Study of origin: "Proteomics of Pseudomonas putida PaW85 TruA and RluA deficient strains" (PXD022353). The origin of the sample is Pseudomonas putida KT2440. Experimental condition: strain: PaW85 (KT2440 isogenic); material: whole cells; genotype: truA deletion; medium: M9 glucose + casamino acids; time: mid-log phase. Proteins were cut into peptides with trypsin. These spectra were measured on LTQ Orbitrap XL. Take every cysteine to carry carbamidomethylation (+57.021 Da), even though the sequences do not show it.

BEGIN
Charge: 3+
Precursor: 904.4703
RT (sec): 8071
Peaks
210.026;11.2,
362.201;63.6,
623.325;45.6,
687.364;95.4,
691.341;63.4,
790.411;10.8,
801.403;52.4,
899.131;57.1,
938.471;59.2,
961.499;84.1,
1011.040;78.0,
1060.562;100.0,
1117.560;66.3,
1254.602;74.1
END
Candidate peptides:
1. YENGKVVGIDAVVLSTQHNPEVSQK | probable, 90%
Mods: none; Theoretical neutral mass: 2710.3926 Da; From protein: S-adenosylmethionine synthase (metK, Q88D60); Species: Pseudomonas putida; Observed mass: 2710.389 Da; Order taken from the database: Y1-K5, G8-V12, V13-L14, S15-Q17, P20-V22, S23-K25
Peak identities: 362.201 -> y(3) +SQK | 687.364 -> y(6) +PEV | 801.403 -> y(7) +N | 938.471 -> y(8) +H | 1254.602 -> y(11) +STQ | 961.499 -> y(18)²⁺ | 1011.040 -> y(19)²⁺ +V | 1060.562 -> y(20)²⁺ +V | 691.341 -> b(6) | 790.411 -> b(7) +V | 623.325 -> b(12)²⁺ | 1117.560 -> b(21)-NH3²⁺